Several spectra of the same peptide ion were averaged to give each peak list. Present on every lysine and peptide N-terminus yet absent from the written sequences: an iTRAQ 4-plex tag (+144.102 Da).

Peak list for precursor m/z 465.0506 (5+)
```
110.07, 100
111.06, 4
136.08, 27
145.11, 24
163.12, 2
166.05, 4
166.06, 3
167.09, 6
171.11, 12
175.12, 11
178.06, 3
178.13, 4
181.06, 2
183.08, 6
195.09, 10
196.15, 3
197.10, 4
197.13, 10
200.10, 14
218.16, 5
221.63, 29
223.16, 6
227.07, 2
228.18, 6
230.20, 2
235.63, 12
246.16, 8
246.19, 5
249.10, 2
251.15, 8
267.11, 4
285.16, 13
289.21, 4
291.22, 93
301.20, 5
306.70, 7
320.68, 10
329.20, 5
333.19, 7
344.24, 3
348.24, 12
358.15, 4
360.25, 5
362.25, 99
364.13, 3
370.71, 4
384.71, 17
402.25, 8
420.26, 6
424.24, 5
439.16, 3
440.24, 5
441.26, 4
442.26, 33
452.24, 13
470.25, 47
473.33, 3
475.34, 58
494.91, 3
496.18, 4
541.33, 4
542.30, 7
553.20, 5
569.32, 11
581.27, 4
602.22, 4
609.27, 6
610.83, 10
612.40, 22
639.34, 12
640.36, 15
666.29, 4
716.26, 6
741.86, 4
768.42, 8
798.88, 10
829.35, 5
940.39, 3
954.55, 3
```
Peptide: TSHVAQIYGHEDNIHLAK - 99%
Formula: C97[13C]6H161N29[15N]2O30
Intensity explained: 79%
Bond coverage: 17 of 17
Residues the ladder does not order: none
Annotation: 110.07 = imm(H), 136.08 = imm(Y), 145.11 = whole tag, 167.09 = internal-GH-28, 171.11 = internal-VA, 195.09 = internal-GH, 200.10 = internal-AQ, 218.16 = a1, 223.16 = internal-IH-28, 235.63 = b3^2, 246.16 = b1, 249.10 = internal-HE-18, 251.15 = internal-IH, 267.11 = internal-HE, 285.16 = b4^2, 291.22 = y1, 306.70 = y4^2, 320.68 = b5^2, 333.19 = b2, 344.24 = y2-18, 358.15 = internal-YGH, 362.25 = y2, 384.71 = b6^2, 439.16 = internal-GHED, 441.26 = b7^2, 442.26 = a3, 452.24 = b3-18, 470.25 = b3, 475.34 = y3, 494.91 = b12^3, 496.18 = internal-HEDN, 541.33 = a4, 542.30 = y8^2, 569.32 = b4, 610.83 = y9^2, 612.40 = y4, 639.34 = y10^2, 640.36 = b5, 741.86 = b12^2, 768.42 = b6, 798.88 = b13^2, 954.55 = y7

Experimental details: The sample material stems from Plasmodium falciparum. Fragment ions were generated by HCD.